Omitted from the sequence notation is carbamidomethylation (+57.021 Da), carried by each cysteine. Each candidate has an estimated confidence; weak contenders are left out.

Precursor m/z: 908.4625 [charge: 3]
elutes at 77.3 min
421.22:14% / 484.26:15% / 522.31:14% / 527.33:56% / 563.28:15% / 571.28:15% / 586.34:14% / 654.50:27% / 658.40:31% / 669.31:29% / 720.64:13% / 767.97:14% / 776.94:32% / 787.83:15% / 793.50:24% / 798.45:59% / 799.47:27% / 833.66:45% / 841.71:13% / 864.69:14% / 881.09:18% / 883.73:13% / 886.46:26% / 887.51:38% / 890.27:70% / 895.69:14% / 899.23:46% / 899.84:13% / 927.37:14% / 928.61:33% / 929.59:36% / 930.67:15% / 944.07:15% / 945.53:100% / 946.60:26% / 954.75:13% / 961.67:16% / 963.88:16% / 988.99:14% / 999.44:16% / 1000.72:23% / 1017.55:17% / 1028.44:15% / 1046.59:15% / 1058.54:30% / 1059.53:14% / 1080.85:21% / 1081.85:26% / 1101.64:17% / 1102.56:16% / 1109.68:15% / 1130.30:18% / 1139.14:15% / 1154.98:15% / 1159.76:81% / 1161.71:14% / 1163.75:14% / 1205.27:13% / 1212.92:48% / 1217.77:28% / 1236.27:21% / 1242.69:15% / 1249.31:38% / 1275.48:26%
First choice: IITSPAFTSEHILAAILFEM(ox)TMDR, probable, 95%
Theoretical neutral mass: 2722.3710 Da; Precursor mass error: -2.0 ppm; Intensity explained: 40%; Cleavages seen: 11 of 23; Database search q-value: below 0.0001; Order taken from the database: T3-A14
What each peak is:
421.22:14% y3 / 484.26:15% none / 522.31:14% y4 / 527.33:56% none / 563.28:15% none / 571.28:15% none / 586.34:14% none / 654.50:27% none / 658.40:31% none / 669.31:29% y5 / 720.64:13% none / 767.97:14% none / 776.94:32% b15^2 / 787.83:15% none / 793.50:24% none / 798.45:59% y6 / 799.47:27% y6 13C / 833.66:45% b16^2 / 841.71:13% none / 864.69:14% none / 881.09:18% none / 883.73:13% none / 886.46:26% none / 887.51:38% none / 890.27:70% b17^2 / 895.69:14% none / 899.23:46% none / 899.84:13% none / 927.37:14% y7-18 / 928.61:33% none / 929.59:36% none / 930.67:15% none / 944.07:15% none / 945.53:100% y7 / 946.60:26% y7 13C / 954.75:13% b18-18^2 / 961.67:16% none / 963.88:16% b18^2 / 988.99:14% none / 999.44:16% none / 1000.72:23% none / 1017.55:17% none / 1028.44:15% b19^2 / 1046.59:15% none / 1058.54:30% y8 / 1059.53:14% y8 13C / 1080.85:21% none / 1081.85:26% none / 1101.64:17% b20^2 / 1102.56:16% none / 1109.68:15% none / 1130.30:18% none / 1139.14:15% none / 1154.98:15% none / 1159.76:81% none / 1161.71:14% none / 1163.75:14% none / 1205.27:13% none / 1212.92:48% none / 1217.77:28% b22^2 / 1236.27:21% none / 1242.69:15% y10 / 1249.31:38% y22^2 / 1275.48:26% b23^2

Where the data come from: Organism of origin: Cutibacterium granulosum DSM 20700. The proteins had been digested by trypsin. Measured on Orbitrap Fusion Lumos (CID). Expect fragment mass errors of up to 0.5 m/z.